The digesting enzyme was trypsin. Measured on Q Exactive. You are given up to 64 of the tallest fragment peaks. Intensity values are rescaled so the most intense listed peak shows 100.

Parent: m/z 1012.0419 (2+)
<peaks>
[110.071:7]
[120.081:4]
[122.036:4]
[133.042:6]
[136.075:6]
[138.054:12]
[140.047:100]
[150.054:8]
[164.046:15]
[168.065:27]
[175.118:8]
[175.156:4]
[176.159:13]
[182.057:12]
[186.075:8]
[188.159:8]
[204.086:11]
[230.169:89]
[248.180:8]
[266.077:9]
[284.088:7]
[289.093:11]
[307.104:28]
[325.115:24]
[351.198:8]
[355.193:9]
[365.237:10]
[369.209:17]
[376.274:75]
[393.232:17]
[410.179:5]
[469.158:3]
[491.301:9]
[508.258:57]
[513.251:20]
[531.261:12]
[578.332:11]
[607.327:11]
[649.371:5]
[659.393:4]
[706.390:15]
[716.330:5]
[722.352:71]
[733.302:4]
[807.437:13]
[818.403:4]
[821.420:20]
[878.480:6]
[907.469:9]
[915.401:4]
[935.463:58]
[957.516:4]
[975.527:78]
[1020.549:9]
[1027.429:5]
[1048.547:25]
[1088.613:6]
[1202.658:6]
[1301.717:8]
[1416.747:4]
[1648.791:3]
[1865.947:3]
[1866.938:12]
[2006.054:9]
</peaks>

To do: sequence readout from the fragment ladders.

Converting the precursor at m/z 1012.0419 (2+) to neutral mass gives 2022.069 Da.

The y-ion series, read from the C-terminus, with a start of 19.018 (water plus a proton):
y1 376.274: +357.256 = K(+229.16)
y2 491.301: +115.027 = D
y3 578.332: +87.031 = S
y4 649.371: +71.039 = A
y5 706.390: +57.019 = G
y6 807.437: +101.047 = T
y7 878.480: +71.043 = A
y8 975.527: +97.047 = P
y9 1088.613: +113.086 = L/I
y10 1202.658: +114.045 = N
y11 1301.717: +99.059 = V
y12 1416.747: +115.030 = D
The last y ion falls 606.33 short of MH+, which corresponds to a gap that this step does not resolve

Series: b; read from: N-terminus; start: a proton (1.007):
b1 393.232: +392.225 = Y with the terminal +229.16
b2 508.258: +115.026 = D
b3 607.327: +99.069 = V
b4 722.352: +115.025 = D
b5 821.420: +99.068 = V
b6 935.463: +114.043 = N
b7 1048.547: +113.084 = L/I

matched_peptide = (tmt)-YDVDVNIPATGASDK(tmt); calculated_mass = 2022.068 Da. The masses do not tell L from I, so that choice is not read from the ladders.

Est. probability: 99%
Matched peaks: 136.075 immonium Y, 230.169 cleaved tag, 365.237 a1, 376.274 y1, 393.232 b1, 491.301 y2, 508.258 b2, 578.332 y3, 607.327 b3, 649.371 y4, 706.390 y5, 722.352 b4, 807.437 y6, 821.420 b5, 878.480 y7, 907.469 a6, 935.463 b6, 957.516 y8-H2O, 975.527 y8, 1020.549 a7, 1048.547 b7, 1088.613 y9, 1202.658 y10, 1301.717 y11, 1416.747 y12